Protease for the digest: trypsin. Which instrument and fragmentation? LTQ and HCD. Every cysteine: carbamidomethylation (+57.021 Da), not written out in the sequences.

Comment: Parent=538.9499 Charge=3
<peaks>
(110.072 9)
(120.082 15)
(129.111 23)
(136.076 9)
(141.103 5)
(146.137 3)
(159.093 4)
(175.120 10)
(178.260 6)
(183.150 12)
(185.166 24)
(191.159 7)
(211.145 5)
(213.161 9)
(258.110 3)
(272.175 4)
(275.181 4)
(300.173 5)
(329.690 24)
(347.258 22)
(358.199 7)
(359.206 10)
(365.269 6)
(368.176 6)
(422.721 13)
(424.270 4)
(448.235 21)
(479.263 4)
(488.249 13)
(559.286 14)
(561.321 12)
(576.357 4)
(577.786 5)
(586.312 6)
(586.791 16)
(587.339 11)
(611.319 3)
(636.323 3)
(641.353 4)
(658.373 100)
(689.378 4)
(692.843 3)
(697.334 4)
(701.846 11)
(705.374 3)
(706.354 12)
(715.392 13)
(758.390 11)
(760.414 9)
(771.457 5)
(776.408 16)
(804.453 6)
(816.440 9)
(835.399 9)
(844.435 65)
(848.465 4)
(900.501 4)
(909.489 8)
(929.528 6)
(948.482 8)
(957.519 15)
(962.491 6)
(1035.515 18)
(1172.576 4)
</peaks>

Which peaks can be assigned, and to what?
y1 +R	175.120
y2 +P	272.175
y3 +S	359.206
y4 +E	488.249
y5 +A	559.286
y6 +F	706.354
y7 +E	835.399
y8 +L	948.482
y9 +S	1035.515
y10 +H	1172.576
y10(2+)	586.791
y11(2+) +V	636.323
y12(2+) +M	701.846
y13(2+) +L	758.390
b2 +VL	213.161
b8	909.489
y10-18(2+)	577.786
y12-18(2+)	692.843
a2	185.166
internal MVH	368.176
imm H	110.072
imm F	120.082

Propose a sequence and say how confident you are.
#1 VLMVHSLEFAESPR: 0.99
Probable second peptide in the scan: RPIGYQELPIAAMR (3+), giving b4 424.270, y4 448.235, y5 561.321, y6 658.373, b6 715.392, y7 771.457, b7 844.435, y8 900.501, b8 957.519